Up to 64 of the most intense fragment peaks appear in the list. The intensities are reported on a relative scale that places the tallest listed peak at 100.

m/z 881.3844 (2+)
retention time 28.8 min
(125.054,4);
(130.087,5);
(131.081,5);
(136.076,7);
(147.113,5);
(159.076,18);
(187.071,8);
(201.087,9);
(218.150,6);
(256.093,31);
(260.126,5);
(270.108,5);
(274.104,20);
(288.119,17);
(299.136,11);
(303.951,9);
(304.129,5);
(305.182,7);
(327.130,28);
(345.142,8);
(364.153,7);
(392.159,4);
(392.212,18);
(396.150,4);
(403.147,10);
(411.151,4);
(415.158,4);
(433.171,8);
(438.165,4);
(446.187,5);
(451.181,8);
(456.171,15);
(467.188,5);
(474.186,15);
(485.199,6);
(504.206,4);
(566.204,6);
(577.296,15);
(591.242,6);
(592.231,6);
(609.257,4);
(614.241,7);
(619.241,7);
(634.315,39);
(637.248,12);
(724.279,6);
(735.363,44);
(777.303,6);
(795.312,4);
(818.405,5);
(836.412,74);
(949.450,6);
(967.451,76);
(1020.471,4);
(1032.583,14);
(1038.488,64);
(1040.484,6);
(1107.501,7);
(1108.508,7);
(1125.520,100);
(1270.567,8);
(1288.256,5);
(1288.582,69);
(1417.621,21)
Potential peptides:
* ADSAEYSAMTTGGQSSAK, probability 0.99
Calculated monoisotopic mass: 1760.7523 Da
Matched intensity: 86%
Bond coverage: 15 of 17
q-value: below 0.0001
From protein: Myosin-binding protein C, slow-type (Mybpc1, A0A571BEN1)
Taxon: Mus musculus
Residues the ladder does not order: A1-D2, G13-Q14
Assigned peaks:
| m/z | ion |
|---|---|
| 130.087 | y1-NH3 |
| 136.076 | Y immonium |
| 147.113 | y1 |
| 159.076 | a2 |
| 187.071 | b2 |
| 201.087 | internal AE |
| 218.150 | y2 |
| 256.093 | b3-H2O |
| 260.126 | internal TTG |
| 270.108 | internal SAE-H2O |
| 274.104 | b3 |
| 288.119 | internal SAE |
| 305.182 | y3 |
| 327.130 | b4-H2O |
| 345.142 | b4 |
| 364.153 | internal AEY |
| 392.212 | y4 |
| 403.147 | internal DSAE |
| 446.187 | a5 |
| 451.181 | internal SAEY |
| 456.171 | b5-H2O |
| 474.186 | b5 |
| 577.296 | y6 |
| 619.241 | b6-H2O |
| 634.315 | y7 |
| 637.248 | b6 |
| 724.279 | b7 |
| 735.363 | y8 |
| 777.303 | b8-H2O |
| 795.312 | b8 |
| 818.405 | y9-H2O |
| 836.412 | y9 |
| 949.450 | y10-H2O |
| 967.451 | y10 |
| 1020.471 | y11-H2O |
| 1038.488 | y11 |
| 1107.501 | y12-H2O |
| 1108.508 | y12-H2O 13C |
| 1125.520 | y12 |
| 1270.567 | y13-H2O |
| 1288.582 | y13 |
| 1417.621 | y14 |

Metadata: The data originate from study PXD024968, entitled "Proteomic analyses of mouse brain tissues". Sample from Mus musculus. Enzyme used for proteolysis: trypsin. These are HCD spectra acquired on Q Exactive HF.